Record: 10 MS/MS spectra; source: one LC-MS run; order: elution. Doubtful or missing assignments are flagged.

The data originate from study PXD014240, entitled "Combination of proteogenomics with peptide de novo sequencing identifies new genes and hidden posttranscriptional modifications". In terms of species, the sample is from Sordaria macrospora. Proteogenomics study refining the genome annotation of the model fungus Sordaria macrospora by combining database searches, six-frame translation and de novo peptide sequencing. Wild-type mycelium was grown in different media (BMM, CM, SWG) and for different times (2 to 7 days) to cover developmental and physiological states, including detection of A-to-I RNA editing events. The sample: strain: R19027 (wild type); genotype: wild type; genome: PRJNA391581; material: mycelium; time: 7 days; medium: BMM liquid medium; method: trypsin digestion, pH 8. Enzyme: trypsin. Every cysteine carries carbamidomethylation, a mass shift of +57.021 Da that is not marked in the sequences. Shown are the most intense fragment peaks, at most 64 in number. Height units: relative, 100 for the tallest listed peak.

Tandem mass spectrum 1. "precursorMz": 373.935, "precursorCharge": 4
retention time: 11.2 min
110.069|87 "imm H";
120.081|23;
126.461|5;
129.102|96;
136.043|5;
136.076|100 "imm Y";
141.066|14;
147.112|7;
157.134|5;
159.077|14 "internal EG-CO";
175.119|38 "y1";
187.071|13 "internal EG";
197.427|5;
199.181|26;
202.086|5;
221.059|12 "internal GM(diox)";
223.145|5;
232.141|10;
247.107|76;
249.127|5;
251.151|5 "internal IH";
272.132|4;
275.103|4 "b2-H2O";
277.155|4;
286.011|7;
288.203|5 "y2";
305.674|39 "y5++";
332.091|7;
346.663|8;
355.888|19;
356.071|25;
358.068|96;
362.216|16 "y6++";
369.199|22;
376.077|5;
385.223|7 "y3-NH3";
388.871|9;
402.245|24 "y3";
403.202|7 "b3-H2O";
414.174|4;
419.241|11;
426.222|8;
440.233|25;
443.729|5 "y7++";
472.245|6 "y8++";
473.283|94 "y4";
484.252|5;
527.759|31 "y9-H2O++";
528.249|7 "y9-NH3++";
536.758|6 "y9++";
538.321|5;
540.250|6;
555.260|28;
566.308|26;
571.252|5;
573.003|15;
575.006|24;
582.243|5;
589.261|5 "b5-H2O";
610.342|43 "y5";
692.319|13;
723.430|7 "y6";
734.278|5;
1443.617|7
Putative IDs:
#1 EYKEGM(diox)IHANIR [90%]

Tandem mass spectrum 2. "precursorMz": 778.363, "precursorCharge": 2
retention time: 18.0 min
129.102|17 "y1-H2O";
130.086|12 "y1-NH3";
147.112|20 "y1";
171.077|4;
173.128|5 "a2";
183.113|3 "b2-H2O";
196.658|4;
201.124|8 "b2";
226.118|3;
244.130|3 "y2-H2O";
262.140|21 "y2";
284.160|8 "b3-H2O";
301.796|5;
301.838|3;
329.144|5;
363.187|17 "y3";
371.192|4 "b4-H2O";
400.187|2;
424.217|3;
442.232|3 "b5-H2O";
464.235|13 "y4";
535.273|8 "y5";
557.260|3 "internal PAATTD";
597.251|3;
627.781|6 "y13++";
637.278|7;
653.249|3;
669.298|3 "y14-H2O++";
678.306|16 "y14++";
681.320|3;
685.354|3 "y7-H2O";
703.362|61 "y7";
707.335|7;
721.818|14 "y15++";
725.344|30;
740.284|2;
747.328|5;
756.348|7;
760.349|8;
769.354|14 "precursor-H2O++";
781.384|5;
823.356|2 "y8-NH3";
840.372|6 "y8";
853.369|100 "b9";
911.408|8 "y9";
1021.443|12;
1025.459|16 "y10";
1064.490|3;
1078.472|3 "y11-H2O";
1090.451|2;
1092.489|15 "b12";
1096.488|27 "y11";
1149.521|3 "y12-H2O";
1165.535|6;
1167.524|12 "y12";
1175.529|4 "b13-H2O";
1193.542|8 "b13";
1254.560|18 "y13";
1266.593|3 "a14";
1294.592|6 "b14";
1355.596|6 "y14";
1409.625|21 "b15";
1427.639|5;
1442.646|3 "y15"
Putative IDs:
#1 LSTSAANADPAATTDK with a sodium ion in place of a proton (+21.982 Da) (unlocalised) [90%]

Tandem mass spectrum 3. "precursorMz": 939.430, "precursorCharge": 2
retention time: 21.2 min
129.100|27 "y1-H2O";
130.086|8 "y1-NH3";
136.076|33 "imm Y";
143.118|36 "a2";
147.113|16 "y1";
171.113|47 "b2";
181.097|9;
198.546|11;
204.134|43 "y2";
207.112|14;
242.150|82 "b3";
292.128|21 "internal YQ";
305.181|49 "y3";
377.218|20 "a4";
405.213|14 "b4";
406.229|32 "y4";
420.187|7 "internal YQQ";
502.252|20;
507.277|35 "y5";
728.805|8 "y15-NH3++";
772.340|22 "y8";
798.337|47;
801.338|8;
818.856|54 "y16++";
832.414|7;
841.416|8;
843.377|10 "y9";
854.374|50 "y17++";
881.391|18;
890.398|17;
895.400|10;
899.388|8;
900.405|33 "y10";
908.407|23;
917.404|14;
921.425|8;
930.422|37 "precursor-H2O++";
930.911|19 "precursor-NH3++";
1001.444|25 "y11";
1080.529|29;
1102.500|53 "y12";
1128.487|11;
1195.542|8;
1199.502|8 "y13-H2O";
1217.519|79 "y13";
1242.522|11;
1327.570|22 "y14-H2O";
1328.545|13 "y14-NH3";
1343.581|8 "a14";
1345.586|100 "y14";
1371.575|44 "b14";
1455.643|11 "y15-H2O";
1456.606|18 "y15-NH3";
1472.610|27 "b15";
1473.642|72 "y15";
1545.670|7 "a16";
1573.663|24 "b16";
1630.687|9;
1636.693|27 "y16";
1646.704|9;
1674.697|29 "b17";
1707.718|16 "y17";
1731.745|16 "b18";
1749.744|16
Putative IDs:
#1 GIAYQQDTTGAGGETTTGK and a sodium ion in place of a proton (+21.982 Da), position not fixed by the fragments [90%]

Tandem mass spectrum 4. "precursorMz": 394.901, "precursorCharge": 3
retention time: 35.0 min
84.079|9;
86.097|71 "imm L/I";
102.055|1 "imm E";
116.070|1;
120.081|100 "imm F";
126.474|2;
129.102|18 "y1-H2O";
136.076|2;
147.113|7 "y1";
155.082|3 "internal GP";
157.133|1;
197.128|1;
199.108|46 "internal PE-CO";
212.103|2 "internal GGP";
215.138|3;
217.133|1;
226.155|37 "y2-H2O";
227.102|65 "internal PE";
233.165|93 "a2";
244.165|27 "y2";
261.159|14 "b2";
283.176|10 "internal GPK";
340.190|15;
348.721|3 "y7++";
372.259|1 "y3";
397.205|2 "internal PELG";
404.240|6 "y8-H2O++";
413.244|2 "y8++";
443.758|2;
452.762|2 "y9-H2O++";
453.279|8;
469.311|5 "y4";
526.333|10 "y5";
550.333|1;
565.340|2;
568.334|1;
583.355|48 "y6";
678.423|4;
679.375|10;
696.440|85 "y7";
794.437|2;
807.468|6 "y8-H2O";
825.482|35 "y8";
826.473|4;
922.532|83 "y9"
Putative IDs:
#1 LFPELGGPKPK [99%]

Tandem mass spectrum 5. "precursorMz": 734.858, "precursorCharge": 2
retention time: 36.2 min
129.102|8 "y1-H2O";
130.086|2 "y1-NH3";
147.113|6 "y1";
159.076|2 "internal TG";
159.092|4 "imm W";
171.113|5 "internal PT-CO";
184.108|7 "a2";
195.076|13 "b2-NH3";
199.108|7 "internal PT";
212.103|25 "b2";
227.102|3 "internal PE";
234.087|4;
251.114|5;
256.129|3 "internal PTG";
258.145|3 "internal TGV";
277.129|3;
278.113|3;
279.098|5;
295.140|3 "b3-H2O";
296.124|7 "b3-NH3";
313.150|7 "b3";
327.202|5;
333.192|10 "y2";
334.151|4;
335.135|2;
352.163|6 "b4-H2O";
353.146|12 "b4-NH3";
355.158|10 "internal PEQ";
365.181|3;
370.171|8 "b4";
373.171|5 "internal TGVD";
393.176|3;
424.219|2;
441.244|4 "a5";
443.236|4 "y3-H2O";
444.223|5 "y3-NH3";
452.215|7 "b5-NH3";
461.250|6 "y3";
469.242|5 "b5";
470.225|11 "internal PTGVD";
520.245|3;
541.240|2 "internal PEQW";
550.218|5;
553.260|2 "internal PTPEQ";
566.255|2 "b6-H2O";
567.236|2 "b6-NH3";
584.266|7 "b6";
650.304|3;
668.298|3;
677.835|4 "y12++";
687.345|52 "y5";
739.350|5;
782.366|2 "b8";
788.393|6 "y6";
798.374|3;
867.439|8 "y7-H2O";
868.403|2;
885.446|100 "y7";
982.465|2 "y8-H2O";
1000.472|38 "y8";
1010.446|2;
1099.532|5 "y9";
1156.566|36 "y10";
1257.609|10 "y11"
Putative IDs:
#1 NPTGVDPTPEQWK [99%]

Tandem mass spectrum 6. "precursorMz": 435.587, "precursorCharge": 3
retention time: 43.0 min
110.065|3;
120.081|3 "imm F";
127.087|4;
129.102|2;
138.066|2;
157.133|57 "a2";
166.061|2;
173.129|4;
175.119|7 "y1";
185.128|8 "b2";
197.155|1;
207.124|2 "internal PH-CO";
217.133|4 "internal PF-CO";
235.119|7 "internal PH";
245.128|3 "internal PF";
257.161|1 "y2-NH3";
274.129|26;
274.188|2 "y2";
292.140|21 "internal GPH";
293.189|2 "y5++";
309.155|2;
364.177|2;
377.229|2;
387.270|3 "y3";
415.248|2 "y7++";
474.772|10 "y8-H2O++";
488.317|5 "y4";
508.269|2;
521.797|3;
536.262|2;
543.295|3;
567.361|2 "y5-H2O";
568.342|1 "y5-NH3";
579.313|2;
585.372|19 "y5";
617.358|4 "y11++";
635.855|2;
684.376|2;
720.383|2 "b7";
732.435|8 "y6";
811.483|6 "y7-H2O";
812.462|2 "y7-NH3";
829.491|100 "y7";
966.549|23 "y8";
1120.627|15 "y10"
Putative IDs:
#1 AIGPHPFPTIVR [99%]

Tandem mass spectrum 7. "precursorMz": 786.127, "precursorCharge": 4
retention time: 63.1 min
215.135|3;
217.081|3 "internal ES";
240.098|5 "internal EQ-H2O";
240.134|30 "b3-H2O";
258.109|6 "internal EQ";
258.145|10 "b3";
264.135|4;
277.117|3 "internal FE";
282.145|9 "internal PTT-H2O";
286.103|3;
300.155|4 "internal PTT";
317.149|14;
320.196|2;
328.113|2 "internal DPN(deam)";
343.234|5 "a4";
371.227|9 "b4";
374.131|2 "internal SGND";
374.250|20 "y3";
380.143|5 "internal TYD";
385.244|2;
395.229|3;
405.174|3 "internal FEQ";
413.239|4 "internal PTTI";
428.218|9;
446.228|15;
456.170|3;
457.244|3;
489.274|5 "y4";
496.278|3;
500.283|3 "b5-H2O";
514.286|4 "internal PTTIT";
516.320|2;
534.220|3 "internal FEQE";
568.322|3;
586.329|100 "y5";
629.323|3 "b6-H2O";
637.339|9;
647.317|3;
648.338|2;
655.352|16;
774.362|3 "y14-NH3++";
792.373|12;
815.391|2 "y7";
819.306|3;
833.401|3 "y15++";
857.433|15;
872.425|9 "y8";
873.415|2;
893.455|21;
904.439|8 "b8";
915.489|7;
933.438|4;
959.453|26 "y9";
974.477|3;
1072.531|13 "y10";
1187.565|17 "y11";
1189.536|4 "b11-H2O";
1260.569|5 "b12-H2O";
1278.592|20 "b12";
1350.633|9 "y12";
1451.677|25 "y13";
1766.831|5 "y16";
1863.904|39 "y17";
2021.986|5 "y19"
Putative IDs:
#1 GTVIFEQESESAPTTITYDISGNDPN(deam)AKR [95%]

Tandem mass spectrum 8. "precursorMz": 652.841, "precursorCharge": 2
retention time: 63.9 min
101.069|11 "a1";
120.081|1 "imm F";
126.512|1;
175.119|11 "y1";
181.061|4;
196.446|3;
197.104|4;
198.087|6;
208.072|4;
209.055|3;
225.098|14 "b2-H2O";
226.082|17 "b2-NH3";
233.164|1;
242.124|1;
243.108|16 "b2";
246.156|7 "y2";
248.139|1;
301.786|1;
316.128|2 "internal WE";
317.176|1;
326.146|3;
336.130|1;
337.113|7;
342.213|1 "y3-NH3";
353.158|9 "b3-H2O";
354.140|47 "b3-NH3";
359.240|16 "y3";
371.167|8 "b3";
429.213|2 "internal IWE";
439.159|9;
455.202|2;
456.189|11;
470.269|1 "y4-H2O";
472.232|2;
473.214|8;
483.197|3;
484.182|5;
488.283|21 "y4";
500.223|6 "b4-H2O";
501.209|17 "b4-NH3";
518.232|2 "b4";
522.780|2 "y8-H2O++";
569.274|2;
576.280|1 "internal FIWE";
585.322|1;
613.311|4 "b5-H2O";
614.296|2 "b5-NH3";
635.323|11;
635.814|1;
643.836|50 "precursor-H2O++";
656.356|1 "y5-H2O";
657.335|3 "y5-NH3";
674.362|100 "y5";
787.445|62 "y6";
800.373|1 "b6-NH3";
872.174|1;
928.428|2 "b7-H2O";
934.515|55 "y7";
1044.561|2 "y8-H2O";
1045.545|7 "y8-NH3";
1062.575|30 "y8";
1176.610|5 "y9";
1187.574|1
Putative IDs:
#1 QNQFIWELAR [99%]

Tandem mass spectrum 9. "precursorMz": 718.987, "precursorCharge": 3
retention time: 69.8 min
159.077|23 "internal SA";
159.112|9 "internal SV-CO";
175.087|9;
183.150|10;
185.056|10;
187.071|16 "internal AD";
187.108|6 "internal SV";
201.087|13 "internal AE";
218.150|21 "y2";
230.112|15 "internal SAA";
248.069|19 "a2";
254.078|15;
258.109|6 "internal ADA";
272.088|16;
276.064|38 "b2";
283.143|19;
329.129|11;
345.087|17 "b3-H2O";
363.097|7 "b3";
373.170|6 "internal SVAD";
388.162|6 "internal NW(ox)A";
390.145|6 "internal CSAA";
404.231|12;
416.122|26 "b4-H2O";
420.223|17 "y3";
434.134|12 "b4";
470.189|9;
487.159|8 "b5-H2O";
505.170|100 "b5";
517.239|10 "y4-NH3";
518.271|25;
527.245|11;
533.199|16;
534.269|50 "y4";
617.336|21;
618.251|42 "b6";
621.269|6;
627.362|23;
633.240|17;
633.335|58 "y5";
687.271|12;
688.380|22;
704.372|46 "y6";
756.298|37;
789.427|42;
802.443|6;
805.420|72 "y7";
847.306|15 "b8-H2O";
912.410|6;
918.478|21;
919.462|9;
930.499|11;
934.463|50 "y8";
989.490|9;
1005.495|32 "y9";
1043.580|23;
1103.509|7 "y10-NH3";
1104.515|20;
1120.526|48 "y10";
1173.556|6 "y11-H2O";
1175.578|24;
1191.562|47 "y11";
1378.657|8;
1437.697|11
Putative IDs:
#1 DCSAAICSVADAETAVNW(ox)AK [75%]

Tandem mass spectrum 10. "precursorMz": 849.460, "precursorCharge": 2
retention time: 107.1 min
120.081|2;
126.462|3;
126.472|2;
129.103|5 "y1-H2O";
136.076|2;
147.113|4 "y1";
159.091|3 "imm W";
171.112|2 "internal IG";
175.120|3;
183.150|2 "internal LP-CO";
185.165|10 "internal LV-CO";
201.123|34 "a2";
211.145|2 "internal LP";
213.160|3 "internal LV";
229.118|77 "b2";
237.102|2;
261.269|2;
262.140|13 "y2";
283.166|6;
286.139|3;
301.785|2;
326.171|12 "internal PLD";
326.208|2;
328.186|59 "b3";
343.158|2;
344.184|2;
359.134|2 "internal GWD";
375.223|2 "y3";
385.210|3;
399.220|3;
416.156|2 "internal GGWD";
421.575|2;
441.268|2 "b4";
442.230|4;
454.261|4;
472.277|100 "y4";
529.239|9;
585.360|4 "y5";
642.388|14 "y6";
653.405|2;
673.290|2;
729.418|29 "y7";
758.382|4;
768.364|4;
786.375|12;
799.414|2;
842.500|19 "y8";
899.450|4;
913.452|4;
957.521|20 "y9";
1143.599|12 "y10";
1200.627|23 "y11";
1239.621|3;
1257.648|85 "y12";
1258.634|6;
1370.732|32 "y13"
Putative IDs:
#1 DLVIGGWDISGLPLDK [99%]